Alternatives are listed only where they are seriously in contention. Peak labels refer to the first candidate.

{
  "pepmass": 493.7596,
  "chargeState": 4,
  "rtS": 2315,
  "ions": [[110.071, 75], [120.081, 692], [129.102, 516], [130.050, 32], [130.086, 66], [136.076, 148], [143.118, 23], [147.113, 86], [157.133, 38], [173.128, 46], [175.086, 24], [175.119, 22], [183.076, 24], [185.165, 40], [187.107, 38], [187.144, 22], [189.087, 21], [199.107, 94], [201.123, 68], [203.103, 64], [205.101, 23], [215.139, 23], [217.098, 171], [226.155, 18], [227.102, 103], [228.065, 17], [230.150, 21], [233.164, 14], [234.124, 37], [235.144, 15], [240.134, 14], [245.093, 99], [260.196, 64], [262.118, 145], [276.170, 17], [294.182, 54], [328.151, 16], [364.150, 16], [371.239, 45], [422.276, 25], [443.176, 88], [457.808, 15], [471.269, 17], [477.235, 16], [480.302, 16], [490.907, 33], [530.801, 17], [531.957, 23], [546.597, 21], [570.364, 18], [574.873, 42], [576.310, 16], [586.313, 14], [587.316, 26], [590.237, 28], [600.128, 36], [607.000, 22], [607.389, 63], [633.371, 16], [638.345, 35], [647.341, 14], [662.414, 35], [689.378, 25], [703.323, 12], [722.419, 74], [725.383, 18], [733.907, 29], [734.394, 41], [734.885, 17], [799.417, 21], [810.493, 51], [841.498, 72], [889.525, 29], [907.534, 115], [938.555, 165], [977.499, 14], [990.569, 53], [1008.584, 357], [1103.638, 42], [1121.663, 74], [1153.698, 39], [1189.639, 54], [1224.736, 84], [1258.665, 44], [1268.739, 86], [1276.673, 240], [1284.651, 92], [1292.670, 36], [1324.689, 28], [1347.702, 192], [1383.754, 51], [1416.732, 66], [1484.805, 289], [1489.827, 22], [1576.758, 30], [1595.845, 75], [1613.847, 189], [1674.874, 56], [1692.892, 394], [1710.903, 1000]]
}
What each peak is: 147.113 (y1 +K); 294.182 (y2 +F); 422.276 (y3 +K); 607.389 (y5 +GK); 722.419 (y6 +D); 907.534 (y8 +GK); 1008.584 (y9 +T); 1121.663 (y10 +L); 1268.739 (y11 +F); 1383.754 (y12 +D); 1484.805 (y13 +T); 1613.847 (y14 +E); 1710.903 (y15 +P); 262.118 (b2 +FN); 129.102 (y1-H2O); 130.086 (y1-NH3); 276.170 (y2-H2O); 889.525 (y8-H2O); 990.569 (y9-H2O); 733.907 (y13-H2O(2+)); 734.394 (y13-NH3(2+)); 1595.845 (y14-H2O); 1692.892 (y15-H2O); 245.093 (b2-NH3); 703.323 (b13-NH3(2+)); 234.124 (a2); 187.144 (internal LT-CO); 199.107 (internal PE-CO); 215.139 (internal LT); 227.102 (internal PE); 328.151 (internal PET); 364.150 (internal TDF); 443.176 (internal PETD); 477.235 (internal TDFL); 120.081 (imm. F)
Best candidate: FNPETDFLTGKDGKKFK
Probability: 99%
Elemental formula: C91H138N22O27
Calculated monoisotopic mass: 1971.0102 Da
Precursor mass error: -0.4 ppm
Explained intensity: 63%
Bonds covered: 13 of 16
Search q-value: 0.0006
Taxon: Mus musculus
Observed mass: 1971.009 Da

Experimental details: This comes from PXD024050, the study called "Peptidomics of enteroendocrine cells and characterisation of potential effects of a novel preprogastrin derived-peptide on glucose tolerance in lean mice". The sample was sourced from Mus musculus. Peptides were generated by digestion with trypsin. Analysis was carried out on Q Exactive.